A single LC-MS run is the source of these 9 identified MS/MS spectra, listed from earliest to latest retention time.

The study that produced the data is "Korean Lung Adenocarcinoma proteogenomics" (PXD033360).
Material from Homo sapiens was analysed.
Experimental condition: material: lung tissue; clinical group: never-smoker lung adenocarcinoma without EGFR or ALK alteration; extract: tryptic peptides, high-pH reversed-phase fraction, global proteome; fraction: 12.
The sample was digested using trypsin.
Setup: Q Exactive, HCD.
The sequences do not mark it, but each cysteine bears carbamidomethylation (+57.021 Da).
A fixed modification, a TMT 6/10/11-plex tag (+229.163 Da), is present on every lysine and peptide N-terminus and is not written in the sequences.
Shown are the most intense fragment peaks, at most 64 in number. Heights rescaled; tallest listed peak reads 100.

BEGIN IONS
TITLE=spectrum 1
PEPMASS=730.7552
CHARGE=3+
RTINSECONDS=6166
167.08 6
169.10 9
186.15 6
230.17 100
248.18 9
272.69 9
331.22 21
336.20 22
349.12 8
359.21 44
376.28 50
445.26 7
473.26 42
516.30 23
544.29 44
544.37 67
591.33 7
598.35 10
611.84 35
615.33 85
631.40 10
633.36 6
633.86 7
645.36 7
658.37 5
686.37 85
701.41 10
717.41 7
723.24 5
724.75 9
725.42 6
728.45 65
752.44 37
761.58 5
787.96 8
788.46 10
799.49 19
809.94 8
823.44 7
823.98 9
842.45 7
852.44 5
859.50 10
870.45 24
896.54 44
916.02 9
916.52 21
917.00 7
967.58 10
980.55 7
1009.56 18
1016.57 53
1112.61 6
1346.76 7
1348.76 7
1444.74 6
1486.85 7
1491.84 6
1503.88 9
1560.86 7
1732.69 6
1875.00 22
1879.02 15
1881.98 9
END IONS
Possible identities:
- ENAAAPSPVRAPAPSPAK isolated at M+1 | very strong, 99%
Bond coverage: 13 of 17
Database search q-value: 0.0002
Taxon: Homo sapiens
Neutral mass: 2189.244 Da (M+1 peak)
Assigned peaks:
  230.17 tag ion
  686.37 b5
  615.33 b4
  544.37 y3
  728.45 y5
  376.28 y1
  359.21 b1
  896.54 y7
  544.29 b3
  473.26 b2
  752.44 y13^2
  611.84 b10^2
  870.45 b7
  516.30 a3
  331.22 a1
  916.52 y17^2+i
  799.49 y6
  631.40 y4
  967.58 y8
  788.46 y14^2+i
  272.69 y3^2
  916.02 y17^2
  169.10 internal AP
  1503.88 y13
  724.75 precursor-NH3^3
  787.96 y14^2
  842.45 a7
  445.26 a2
  823.44 b15^2
  1486.85 y13-NH3
  658.37 a5
  852.44 b7-H2O

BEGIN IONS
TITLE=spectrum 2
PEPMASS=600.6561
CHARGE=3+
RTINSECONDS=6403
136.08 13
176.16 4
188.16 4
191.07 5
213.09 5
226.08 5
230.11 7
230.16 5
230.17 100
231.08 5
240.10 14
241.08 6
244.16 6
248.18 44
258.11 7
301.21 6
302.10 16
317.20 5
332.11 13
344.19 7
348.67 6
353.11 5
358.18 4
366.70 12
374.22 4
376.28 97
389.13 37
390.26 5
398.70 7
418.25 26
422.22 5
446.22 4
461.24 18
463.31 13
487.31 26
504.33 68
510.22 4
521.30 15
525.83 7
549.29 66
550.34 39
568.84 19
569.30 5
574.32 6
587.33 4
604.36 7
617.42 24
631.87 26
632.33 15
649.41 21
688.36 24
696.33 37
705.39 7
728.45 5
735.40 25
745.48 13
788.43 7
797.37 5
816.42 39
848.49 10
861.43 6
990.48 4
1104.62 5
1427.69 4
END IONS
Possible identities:
- STMM[Oxidation]TQEQIQK isolated at M+1 | very strong, 98%
Bond coverage: 9 of 10
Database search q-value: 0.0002
Taxon: Homo sapiens
Neutral mass: 1798.946 Da (M+1 peak)
Assigned peaks:
  230.17 tag ion
  376.28 y1
  504.33 y2
  549.29 b3
  696.33 b4
  418.25 b2
  487.31 y2-NH3
  617.42 y3
  461.24 y9^3
  632.33 b4-CH4SO
  521.30 a3
  745.48 y4
  861.43 b6-CH4SO
  244.16 y2-NH3^2
  317.20 b1
  728.45 y4-NH3
  390.26 a2
  797.37 b5
  990.48 b7-CH4SO

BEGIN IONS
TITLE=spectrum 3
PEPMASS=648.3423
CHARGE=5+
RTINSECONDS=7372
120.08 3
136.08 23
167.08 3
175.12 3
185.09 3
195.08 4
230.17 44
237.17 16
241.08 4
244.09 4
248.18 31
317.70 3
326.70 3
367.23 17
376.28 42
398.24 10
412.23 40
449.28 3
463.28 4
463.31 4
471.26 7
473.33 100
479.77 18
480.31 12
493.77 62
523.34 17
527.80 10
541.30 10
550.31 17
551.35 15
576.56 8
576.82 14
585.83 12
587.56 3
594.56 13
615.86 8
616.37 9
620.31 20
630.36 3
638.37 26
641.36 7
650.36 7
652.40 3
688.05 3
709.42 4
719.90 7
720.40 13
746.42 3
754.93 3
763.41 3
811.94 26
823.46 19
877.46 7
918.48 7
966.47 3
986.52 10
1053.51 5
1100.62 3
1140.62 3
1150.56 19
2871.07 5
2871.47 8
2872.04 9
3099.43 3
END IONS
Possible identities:
- HLATGNYLAAEENPSYKGDASDPK isolated at M+2 | strong, 85%
- HLATGNYLAAEEN[Deamidated]PSYKGDASDPK isolated at M+1 | very weak, 10%
A deamidated peptide is hard to tell from a heavier isotope of the unmodified one.
Bond coverage: 17 of 23
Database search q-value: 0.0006
Taxon: Homo sapiens
Neutral mass: 3236.675 Da (M+2 peak)
Assigned peaks (first sequence):
  473.33 y2
  493.77 b7^2
  230.17 tag ion
  376.28 y1
  412.23 b6^2
  638.37 y8^2
  811.94 y11^2
  136.08 imm Y
  823.46 b6
  550.31 b8^2
  367.23 b1
  237.17 y2^2
  551.35 b3
  576.82 b9-H2O^2
  720.40 y9^2+i
  480.31 b2
  585.83 b9^2
  986.52 b7
  541.30 b8-H2O^2
  918.48 y7
  719.90 y9^2
  877.46 internal PSYKGD
  709.42 b5
  244.09 internal EN
  326.70 b4^2
  185.09 internal PS
  167.08 internal PS-H2O
  317.70 b4-H2O^2
  763.41 y10^2
  746.42 y5
  652.40 b4

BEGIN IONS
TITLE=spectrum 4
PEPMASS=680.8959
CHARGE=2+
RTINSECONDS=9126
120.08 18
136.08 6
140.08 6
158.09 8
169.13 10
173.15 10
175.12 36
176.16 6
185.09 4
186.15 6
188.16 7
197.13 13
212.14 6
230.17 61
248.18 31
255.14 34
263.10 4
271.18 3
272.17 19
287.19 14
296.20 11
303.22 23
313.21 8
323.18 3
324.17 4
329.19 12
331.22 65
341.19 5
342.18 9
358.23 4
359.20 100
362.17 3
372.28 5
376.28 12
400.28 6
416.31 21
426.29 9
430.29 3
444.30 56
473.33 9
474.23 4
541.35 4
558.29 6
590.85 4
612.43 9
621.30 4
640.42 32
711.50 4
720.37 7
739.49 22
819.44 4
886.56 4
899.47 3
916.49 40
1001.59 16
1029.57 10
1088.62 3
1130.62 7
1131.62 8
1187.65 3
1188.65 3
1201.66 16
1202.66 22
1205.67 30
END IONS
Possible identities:
- TLPVVFDSPR isolated at M+1 | very strong, 99%
Bond coverage: 9 of 9
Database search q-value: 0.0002
Neutral mass: 1359.777 Da (M+1 peak)
Assigned peaks:
  359.20 y3
  331.22 b1
  230.17 tag ion
  444.30 b2
  916.49 y8
  175.12 y1
  255.14 y2-NH3
  640.42 b4
  303.22 a1
  739.49 b5
  416.31 a2
  272.17 y2
  120.08 imm F
  1001.59 b7
  197.13 internal PV
  296.20 internal PVV
  1029.57 y9
  169.13 internal PV-CO
  342.18 y3-NH3
  612.43 a4
  426.29 b2-H2O
  158.09 y1-NH3
  720.37 y6
  558.29 internal PVVFD
  341.19 y3-H2O
  711.50 a5
  541.35 b3
  474.23 y4
  263.10 internal FD
  819.44 y7
  185.09 internal SP
  886.56 b6
  621.30 y5
  899.47 y8-NH3
  1088.62 b8
  362.17 internal VFD

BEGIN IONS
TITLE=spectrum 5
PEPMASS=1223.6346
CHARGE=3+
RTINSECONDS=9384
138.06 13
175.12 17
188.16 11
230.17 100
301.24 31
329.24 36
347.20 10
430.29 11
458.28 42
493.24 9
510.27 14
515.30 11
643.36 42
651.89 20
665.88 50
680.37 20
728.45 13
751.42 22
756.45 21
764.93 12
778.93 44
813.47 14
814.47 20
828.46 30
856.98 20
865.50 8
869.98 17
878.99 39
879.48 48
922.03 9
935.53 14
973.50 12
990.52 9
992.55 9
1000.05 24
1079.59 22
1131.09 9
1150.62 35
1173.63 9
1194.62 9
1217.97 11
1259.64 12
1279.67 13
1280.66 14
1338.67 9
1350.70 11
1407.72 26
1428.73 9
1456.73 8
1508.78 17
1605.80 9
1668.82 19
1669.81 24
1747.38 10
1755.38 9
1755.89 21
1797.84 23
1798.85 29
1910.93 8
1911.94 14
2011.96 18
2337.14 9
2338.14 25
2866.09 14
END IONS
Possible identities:
- VEGQLGCKPEVTIECTGAEASIQAGIYATR isolated at M+2 | very strong, 99%
Bond coverage: 25 of 29
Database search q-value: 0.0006
Taxon: Homo sapiens
Neutral mass: 3667.882 Da (M+2 peak)
Assigned peaks:
  230.17 tag ion
  665.88 b8^2
  879.48 b12^2+i
  778.93 b10^2
  643.36 b4
  458.28 b2
  878.99 b12^2
  329.24 b1
  1150.62 y11
  301.24 a1
  828.46 b11^2
  1798.85 y17+i
  1407.72 y14
  2338.14 y22+i
  1669.81 y16+i
  1000.05 b14^2
  1797.84 y17
  1079.59 y10
  751.42 y7
  756.45 b5
  680.37 y6
  814.47 b6+i
  1668.82 y16
  2011.96 y19
  869.98 b12-H2O^2
  1508.78 y15
  175.12 y1
  813.47 b6
  1280.66 y12+i
  1911.94 y18+i
  510.27 y4
  935.53 b13^2
  1279.67 y12
  728.45 a5
  973.50 b7
  430.29 a2
  515.30 b3
  1350.70 y13
  347.20 y3
  1194.62 b18^2
  992.55 y9
  2337.14 y22
  493.24 y4-NH3
  1910.93 y18

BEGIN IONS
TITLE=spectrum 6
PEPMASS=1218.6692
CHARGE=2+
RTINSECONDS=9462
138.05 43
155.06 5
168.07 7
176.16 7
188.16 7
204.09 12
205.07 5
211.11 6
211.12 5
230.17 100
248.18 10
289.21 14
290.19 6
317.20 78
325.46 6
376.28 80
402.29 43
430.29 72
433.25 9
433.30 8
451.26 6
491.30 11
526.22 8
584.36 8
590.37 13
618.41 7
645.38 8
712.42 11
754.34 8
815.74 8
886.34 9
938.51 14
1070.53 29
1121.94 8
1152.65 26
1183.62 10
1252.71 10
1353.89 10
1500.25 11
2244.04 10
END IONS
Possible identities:
- SLPGQNEDLVLTGYQVDK isolated at M+2 | very strong, 99%
Bond coverage: 11 of 17
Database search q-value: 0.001
Taxon: Homo sapiens
Neutral mass: 2435.324 Da (M+2 peak)
Assigned peaks:
  230.17 tag ion
  376.28 y1
  317.20 b1
  430.29 b2
  402.29 a2
  1070.53 b8
  1152.65 y8
  938.51 y6
  289.21 a1
  590.37 y3
  491.30 y2
  712.42 b5
  1183.62 b9
  526.22 internal PGQNE
  584.36 b4

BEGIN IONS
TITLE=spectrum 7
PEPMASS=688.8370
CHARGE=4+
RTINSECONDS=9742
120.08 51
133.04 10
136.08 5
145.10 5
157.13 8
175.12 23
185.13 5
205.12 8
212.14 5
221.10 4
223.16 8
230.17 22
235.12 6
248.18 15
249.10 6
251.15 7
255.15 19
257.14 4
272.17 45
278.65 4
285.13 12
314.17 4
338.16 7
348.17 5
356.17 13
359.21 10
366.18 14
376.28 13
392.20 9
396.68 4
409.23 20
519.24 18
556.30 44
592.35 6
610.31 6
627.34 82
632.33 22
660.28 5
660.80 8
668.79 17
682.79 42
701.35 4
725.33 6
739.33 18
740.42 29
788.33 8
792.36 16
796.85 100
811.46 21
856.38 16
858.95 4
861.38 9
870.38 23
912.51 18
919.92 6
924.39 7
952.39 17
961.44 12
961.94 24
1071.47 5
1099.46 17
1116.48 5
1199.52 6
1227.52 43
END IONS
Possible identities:
- ECLCCFQHIDFVTAIAFHPR isolated at M+2 | very strong, 99%
Bond coverage: 19 of 19
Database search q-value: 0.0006
Taxon: Homo sapiens
Neutral mass: 2751.319 Da (M+2 peak)
Assigned peaks:
  796.85 b10^2
  627.34 y5
  120.08 imm F
  272.17 y2
  556.30 y4
  1227.52 b7
  682.79 b8^2
  740.42 y6
  961.94 b13-H2O^2+i
  175.12 y1
  870.38 b11^2
  632.33 b3
  230.17 tag ion
  811.46 y7
  409.23 y3
  255.15 y2-NH3
  739.33 b9^2
  519.24 b2
  912.51 y8
  1099.46 b6
  952.39 b5
  792.36 b4
  366.18 internal HID
  356.17 internal AFH
  285.13 internal FH
  961.44 b13-H2O^2
  359.21 b1
  133.04 imm C(cam)
  861.38 b11-H2O^2
  392.20 y3-NH3
  223.16 internal HI-CO
  157.13 internal AI-CO
  788.33 b10-NH3^2
  205.12 y3^2
  251.15 internal HI
  924.39 a5
  235.12 internal HP
  1199.52 a7
  610.31 y5-NH3
  919.92 b12^2
  185.13 internal AI
  1071.47 a6
  278.65 y4^2
  257.14 internal FH-CO
  314.17 y5^2

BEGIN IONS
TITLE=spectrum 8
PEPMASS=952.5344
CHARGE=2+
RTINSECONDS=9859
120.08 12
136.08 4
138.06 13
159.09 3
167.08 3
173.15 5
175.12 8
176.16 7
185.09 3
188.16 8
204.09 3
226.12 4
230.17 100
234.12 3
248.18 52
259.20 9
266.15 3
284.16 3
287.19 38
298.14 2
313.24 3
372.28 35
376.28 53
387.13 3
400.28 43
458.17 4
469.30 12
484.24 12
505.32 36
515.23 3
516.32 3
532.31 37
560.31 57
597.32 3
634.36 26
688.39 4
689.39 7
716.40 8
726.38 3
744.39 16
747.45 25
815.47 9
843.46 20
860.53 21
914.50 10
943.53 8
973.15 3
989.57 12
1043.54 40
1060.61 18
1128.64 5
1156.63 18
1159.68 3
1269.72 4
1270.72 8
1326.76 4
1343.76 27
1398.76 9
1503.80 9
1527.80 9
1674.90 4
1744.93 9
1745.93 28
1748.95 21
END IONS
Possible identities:
- GLCPSVAEIIEEK isolated at M+1 | very strong, 99%
Bond coverage: 11 of 12
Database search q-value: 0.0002
Taxon: Homo sapiens
Neutral mass: 1903.054 Da (M+1 peak)
Assigned peaks:
  230.17 tag ion
  560.31 b3
  376.28 y1
  400.28 b2
  1043.54 b8
  287.19 b1
  532.31 a3
  505.32 y2
  372.28 a2
  1343.76 y10
  634.36 y3
  747.45 y4
  860.53 y5
  843.46 b6
  1156.63 b9
  1060.61 y7
  744.39 b5
  484.24 internal PSVAE
  989.57 y6
  914.50 b7
  815.47 a6
  1398.76 b11
  259.20 a1
  1503.80 y11
  1527.80 b12
  1270.72 b10+i
  716.40 a5
  943.53 precursor-NH3^2
  1269.72 b10
  266.15 internal PSV-H2O
  597.32 internal PSVAEI
  1159.68 y8
  167.08 internal PS-H2O
  185.09 internal PS
  284.16 internal PSV
  726.38 b5-H2O

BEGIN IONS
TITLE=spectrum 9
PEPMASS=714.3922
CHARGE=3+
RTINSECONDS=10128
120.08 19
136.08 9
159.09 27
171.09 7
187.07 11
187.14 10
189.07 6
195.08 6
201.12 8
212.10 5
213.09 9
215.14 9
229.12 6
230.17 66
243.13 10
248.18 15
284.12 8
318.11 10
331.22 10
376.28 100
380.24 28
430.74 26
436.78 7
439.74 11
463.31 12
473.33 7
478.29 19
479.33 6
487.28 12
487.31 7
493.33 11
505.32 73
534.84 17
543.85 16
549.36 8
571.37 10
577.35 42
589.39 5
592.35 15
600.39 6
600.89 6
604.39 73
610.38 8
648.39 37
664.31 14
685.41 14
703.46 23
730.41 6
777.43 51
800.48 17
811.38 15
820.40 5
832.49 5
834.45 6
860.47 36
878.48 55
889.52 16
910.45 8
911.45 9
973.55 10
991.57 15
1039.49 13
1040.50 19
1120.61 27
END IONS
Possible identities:
- TFVAETLEMGEVVEK isolated at M+1 | very strong, 99%
Bond coverage: 14 of 14
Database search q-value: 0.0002
Taxon: Homo sapiens
Neutral mass: 2140.155 Da (M+1 peak)
Assigned peaks:
  376.28 y1
  505.32 y2
  604.39 y3
  230.17 tag ion
  878.48 b6
  777.43 b5
  577.35 b3
  648.39 b4
  860.47 b6-H2O
  1120.61 b8
  703.46 y4
  478.29 b2
  120.08 imm F
  889.52 y6
  991.57 b7
  187.07 internal GE
  187.14 internal TL-CO
  318.11 internal EMG
  331.22 b1
  973.55 b7-H2O
  243.13 internal LE
  215.14 internal TL
  201.12 internal EV-CO
  549.36 a3
  229.12 internal EV
  189.07 internal MG
  832.49 y5